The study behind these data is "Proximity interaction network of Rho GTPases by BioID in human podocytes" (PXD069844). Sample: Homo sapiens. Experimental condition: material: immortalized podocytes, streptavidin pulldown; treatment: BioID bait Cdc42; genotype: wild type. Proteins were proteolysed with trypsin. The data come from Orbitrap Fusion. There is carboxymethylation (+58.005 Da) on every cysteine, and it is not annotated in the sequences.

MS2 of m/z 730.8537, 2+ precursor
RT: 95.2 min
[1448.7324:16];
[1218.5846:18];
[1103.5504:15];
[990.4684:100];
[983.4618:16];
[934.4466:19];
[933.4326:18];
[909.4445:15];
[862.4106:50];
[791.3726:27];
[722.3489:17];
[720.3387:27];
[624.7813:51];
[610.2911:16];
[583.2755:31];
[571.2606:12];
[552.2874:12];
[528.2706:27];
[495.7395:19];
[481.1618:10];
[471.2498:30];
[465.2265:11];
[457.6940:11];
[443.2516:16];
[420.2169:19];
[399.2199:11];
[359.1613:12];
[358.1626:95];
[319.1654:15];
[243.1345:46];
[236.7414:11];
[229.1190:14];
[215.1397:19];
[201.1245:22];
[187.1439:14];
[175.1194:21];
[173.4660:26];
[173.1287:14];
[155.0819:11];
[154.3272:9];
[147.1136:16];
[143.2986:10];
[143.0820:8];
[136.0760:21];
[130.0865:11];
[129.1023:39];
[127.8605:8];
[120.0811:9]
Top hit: [Formyl]-TIDLGAAAHYTGDK (confidence 80%); or T[Formyl]IDLGAAAHYTGDK (confidence 5%); or none of these (confidence 15%)
Too few site-determining ions to place the modification firmly.
From protein: Clathrin interactor 1 (CLINT1, Q14677) | Protein positions: 284-297 | Protein's organism: Homo sapiens
Fragment ions for the first candidate:
[1448.7324:16] <?>;
[1218.5846:18] <y12>;
[1103.5504:15] <y11>;
[990.4684:100] <y10>;
[983.4618:16] <?>;
[934.4466:19] <?>;
[933.4326:18] <?>;
[909.4445:15] <?>;
[862.4106:50] <y8>;
[791.3726:27] <y7>;
[722.3489:17] <precursor-NH3++>;
[720.3387:27] <y6>;
[624.7813:51] <?>;
[610.2911:16] <?>;
[583.2755:31] <y5>;
[571.2606:12] <?>;
[552.2874:12] <y11++>;
[528.2706:27] <b5>;
[495.7395:19] <y10++>;
[481.1618:10] <?>;
[471.2498:30] <b4>;
[465.2265:11] <?>;
[457.6940:11] <?>;
[443.2516:16] <a4>;
[420.2169:19] <y4>;
[399.2199:11] <?>;
[359.1613:12] <?>;
[358.1626:95] <b3>;
[319.1654:15] <y3>;
[243.1345:46] <b2>;
[236.7414:11] <?>;
[229.1190:14] <internal-ID>;
[215.1397:19] <a2>;
[201.1245:22] <internal-ID-CO>;
[187.1439:14] <?>;
[175.1194:21] <?>;
[173.4660:26] <?>;
[173.1287:14] <?>;
[155.0819:11] <?>;
[154.3272:9] <?>;
[147.1136:16] <y1>;
[143.2986:10] <?>;
[143.0820:8] <internal-AA>;
[136.0760:21] <imm(Y)>;
[130.0865:11] <y1-NH3>;
[129.1023:39] <y1-H2O>;
[127.8605:8] <?>;
[120.0811:9] <?>